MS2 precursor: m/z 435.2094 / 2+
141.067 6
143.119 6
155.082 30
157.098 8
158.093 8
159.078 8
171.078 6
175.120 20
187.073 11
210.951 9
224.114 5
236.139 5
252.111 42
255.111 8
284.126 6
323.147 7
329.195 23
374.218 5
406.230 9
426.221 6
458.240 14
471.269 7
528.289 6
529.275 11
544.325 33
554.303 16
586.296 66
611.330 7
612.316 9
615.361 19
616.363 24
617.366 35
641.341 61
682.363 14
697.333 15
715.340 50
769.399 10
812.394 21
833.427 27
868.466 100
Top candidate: GPEGAQ(deam)GPR
How sure: 99%
Monoisotopic mass: 868.4039 Da | Precursor mass error: +0.4 ppm | From protein: Collagen alpha-1(II) chain (COL2A1, P02458) | Location: 384-392 | Protein's organism: Homo sapiens | Observed mass: 868.404 Da
Fragment annotation: {"y6": 586.296, "y7": 715.340, "b2": 155.082, "y3": 329.195, "y8": 812.394, "y1": 175.120, "y7-H2O": 697.333, "y4": 458.240, "y5": 529.275, "y1-NH3": 158.093, "b3": 284.126}

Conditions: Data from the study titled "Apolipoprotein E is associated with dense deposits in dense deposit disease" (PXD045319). Sample: Homo sapiens. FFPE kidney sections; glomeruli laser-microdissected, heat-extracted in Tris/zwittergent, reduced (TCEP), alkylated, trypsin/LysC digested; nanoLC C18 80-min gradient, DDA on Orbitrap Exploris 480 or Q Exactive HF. The sample: material: laser-microdissected glomeruli (FFPE kidney biopsy); clinical group: dense deposit disease. Digestion protease: trypsin.